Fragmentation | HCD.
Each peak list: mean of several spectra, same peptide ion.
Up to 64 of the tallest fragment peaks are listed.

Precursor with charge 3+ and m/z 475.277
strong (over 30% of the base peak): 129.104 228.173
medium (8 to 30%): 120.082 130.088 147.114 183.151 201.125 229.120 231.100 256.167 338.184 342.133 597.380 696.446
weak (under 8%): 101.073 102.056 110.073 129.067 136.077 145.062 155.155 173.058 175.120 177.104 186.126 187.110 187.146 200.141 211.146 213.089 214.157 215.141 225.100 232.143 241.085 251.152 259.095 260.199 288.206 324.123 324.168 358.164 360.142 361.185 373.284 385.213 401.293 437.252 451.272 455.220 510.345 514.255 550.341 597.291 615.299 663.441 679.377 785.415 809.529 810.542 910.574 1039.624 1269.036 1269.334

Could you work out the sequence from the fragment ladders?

The neutral mass is 1422.809 Da for the 3+ precursor at m/z 475.277.

In the y series, reading runs from the C-terminus and begins at water plus a proton (19.018):
y1 147.114: +128.096 = K
y2 260.199: +113.085 = L/I
y3 373.284: +113.085 = L/I
y4 510.345: +137.061 = H
y5 597.380: +87.035 = S
y6 696.446: +99.066 = V
y7 809.529: +113.083 = L/I
y8 910.574: +101.045 = T
y9 1039.624: +129.050 = E
From: last y ion; to: whole peptide (MH+); difference: 384.19 = a gap that this step does not resolve

b-ion series, N-terminus onward, starting at 1.007 (a proton):
b2 256.167: +255.160 = possibly R + V (order not shown)
b3 385.213: +129.046 = E
b4 514.255: +129.042 = E
b5 615.299: +101.044 = T

These singly charged ions give only part of the sequence: [gap 255.160]EETLVSHLLK. Mass does not tell L from I, so L stands for either.

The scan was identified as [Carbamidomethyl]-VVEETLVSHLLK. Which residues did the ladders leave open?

[Carbamidomethyl]-VV accounts for the 255.160 gap (calc. 255.158).
The whole peptide comes to 1422.808 Da, against 1422.809 measured.

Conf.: almost certain
Peaks accounted for: {"129.10": "a1", "228.17": "a2", "597.38": "y5", "696.45": "y6", "147.11": "y1", "338.18": "int(SHL)", "201.13": "int(VE-CO)", "256.17": "b2", "231.10": "int(ET)", "229.12": "int(VE)", "130.09": "y1-NH3", "342.13": "int(EET-H2O)", "102.06": "Imm-E", "910.57": "y8", "385.21": "b3", "373.28": "y3", "225.10": "int(SH)", "241.09": "int(EE-H2O)", "213.09": "int(ET-H2O)", "110.07": "Imm-H", "437.25": "int(LVSH)", "1039.62": "y9", "259.10": "int(EE)", "360.14": "int(EET)", "809.53": "y7", "260.20": "y2", "187.15": "y3++", "324.17": "int(VSH)", "215.14": "int(TL)", "187.11": "int(VS)", "597.29": "b5-H2O", "251.15": "int(HL)", "451.27": "int(SHLL)", "810.54": "y7 M+1", "510.35": "y4", "514.26": "b4", "358.16": "int(VEE)", "615.30": "b5"}